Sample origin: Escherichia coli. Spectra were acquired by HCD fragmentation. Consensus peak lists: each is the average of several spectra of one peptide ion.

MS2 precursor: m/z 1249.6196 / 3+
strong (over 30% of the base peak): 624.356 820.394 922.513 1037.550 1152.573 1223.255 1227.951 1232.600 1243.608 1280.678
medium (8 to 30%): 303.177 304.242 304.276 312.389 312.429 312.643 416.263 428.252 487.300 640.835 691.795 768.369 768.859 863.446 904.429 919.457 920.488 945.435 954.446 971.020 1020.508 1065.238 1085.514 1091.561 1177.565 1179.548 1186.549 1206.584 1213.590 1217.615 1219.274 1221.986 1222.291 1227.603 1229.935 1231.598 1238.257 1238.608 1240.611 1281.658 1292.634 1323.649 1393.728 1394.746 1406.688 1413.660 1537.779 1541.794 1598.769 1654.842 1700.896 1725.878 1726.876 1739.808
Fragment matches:
  303.177 y2
  416.263 y3
  487.300 y4
  624.356 y5
  640.835 y11++
  768.369 b12++
  768.859 b12++ M+1
  919.457 b7-NH3
  920.488 y16++
  922.513 y8
  945.435 b16-H2O++
  954.446 b16++
  971.020 y17++
  1020.508 y9-NH3
  1037.550 y9
  1152.573 y10
  1177.565 b20++
  1179.548 b9
  1243.608 prec-H2O+++
  1280.678 y11
  1292.634 b10
  1393.728 y12
  1394.746 y12 M+1
  1406.688 b11
  1654.842 y29++
  1726.876 y15
First choice: M(ox)YQDLIRNELNEAAETLAN(deam)FLKDDANIHAIQR - 98%
PTMs: oxidation on M1 and deamidation on N19 | Explained intensity: 44% | From protein: Phosphoheptose isomerase (gmhA, P63224) | Location: 1-32